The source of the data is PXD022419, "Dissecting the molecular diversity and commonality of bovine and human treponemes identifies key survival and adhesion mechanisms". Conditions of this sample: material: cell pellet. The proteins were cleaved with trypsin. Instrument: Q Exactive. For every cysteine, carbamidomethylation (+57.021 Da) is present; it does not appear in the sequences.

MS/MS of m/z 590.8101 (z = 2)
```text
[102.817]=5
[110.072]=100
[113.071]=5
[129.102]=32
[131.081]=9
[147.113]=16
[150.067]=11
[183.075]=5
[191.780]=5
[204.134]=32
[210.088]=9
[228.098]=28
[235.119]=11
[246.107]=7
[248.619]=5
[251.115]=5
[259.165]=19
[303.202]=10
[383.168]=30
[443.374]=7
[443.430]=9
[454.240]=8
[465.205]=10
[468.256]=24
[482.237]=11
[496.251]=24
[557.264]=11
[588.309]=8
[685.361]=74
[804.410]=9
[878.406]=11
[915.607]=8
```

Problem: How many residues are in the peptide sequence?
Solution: Residue count: 12.

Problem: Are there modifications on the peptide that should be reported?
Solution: No modification to report.

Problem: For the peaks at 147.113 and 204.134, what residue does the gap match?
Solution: The gap amounts to 57.021; the matching residue is glycine (G) at residue mass 57.021.

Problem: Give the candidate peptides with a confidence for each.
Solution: GTSIHPGNNVGK
Estimated confidence: 99%

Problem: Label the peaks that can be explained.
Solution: 110.072: imm H, 129.102: y1-H2O, 131.081: a2, 147.113: y1, 204.134: y2, 228.098: b3-H2O, 235.119: internal HP, 246.107: b3, 303.202: y3, 383.168: internal PGNN, 468.256: y9++, 482.237: internal PGNNV, 496.251: b5, 588.309: y6, 685.361: y7, 878.406: b9

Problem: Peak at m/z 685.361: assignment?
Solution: The peak at m/z 685.361 comes from y7, that is, the last 7 residues (PGNNVGK), charge 1+.

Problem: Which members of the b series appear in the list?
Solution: b3, b5 and b9.

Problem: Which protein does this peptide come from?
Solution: Large ribosomal subunit protein bL27 (rpmA, A0A0B7GYD3, Treponema phagedenis), residues 42 to 53.

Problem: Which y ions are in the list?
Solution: y1, y2, y3, y6, y7 and y9.